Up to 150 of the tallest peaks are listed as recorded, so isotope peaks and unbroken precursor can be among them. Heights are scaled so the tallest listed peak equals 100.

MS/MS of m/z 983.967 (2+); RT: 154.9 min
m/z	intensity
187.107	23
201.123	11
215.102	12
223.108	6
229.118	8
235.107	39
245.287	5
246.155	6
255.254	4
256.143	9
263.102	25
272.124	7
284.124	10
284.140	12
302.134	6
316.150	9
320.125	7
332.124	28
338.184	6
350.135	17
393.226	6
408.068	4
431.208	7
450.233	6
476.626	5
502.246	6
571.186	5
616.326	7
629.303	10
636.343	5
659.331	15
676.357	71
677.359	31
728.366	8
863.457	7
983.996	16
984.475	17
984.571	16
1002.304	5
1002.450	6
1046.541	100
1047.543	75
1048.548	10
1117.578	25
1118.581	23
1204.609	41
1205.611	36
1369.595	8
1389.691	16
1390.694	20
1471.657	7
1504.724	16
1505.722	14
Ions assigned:
187.107,internal SV
201.123,internal SL
229.118,internal LD
235.107,a2
246.155,y2
256.143,internal PW-CO
263.102,b2
272.124,internal PSS
284.140,internal PW
316.150,internal SLD
332.124,b3-H2O
350.135,b3
393.226,y3
431.208,internal PWF
502.246,internal PWFA
659.331,y5-NH3
676.357,y5
677.359,y5 isotope
1046.541,y9
1047.543,y9 isotope
1048.548,y9 2nd isotope
1117.578,y10
1118.581,y10 isotope
1204.609,y11
1205.611,y11 isotope
1389.691,y13
1390.694,y13 isotope
1504.724,y14
1505.722,y14 isotope
Best candidate: DFSLDGQSAPSSVPWFAR
P(correct): 0.99
Runners-up: none
Modifications: none | Formula: C89H127N23O28 | Matched intensity: 79% | Source protein: Light-independent protochlorophyllide reductase subunit B (bchB, Q9F715) | Organism: Chlorobaculum tepidum | Stretches of unproven order: D1-F2, G6-Q7, P10-V13, P14-W15, A17-R18

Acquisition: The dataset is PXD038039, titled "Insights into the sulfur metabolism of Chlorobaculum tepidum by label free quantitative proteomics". This sample is of Chlorobaculum tepidum TLS origin. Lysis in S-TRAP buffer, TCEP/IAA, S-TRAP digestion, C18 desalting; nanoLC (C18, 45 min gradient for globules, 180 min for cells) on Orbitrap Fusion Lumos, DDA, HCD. Sample conditions: material: whole cell lysate; time: 20 hours post incubation. The enzyme used for digestion was trypsin. For these spectra the fragmentation method was HCD.